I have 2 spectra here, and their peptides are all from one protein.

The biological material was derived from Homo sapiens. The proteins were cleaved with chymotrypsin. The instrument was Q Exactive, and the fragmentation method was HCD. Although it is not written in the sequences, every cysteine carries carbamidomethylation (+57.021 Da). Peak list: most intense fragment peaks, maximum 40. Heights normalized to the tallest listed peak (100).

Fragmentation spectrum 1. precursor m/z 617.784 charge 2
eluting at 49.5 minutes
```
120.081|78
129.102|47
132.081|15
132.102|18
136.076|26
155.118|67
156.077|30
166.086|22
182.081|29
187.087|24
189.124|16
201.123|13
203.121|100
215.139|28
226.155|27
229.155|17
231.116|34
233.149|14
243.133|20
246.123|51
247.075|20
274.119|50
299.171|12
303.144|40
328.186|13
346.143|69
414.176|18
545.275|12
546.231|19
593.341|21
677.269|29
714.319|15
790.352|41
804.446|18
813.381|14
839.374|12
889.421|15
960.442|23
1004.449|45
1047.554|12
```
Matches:
1) VMDVLMDQHF (near certain, 99%)
Ion assignments: 203.12: a_2, 120.08: F immonium, 346.14: b_3, 1004.45: y_8, 790.35: y_6, 303.14: y_2, 231.12: b_2, 677.27: y_5, 166.09: y_1, 247.08: internal MD, 546.23: y_4, 414.18: y_3-NH3, 889.42: y_7, 328.19: internal DVL

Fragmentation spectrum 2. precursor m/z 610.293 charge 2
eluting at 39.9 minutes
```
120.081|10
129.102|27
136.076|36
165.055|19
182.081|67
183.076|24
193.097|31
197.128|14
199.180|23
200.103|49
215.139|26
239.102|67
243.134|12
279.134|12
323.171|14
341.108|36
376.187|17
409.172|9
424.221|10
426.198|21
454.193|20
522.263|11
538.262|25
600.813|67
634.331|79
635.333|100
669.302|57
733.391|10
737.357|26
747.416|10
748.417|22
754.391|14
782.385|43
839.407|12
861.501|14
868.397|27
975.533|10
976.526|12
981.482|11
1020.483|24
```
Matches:
1) AQPPGATNMIGY (near certain, 99%)
Ion assignments: 239.10: y_2, 182.08: y_1, 200.10: b_2, 136.08: Y immonium, 868.40: b_9, 737.36: b_8, 538.26: internal PPGATN, 183.08: b_2-NH3, 1020.48: y_10, 323.17: internal QPP, 981.48: b_10, 522.26: b_6, 424.22: internal PPGAT

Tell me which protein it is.
Probable ATP-dependent RNA helicase DDX17 (DDX17, Q92841).

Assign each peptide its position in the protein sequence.
VMDVLMDQHF (182-191), AQPPGATNMIGY (698-709).

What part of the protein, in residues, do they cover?
Of 729 residues, they cover 22 (3%).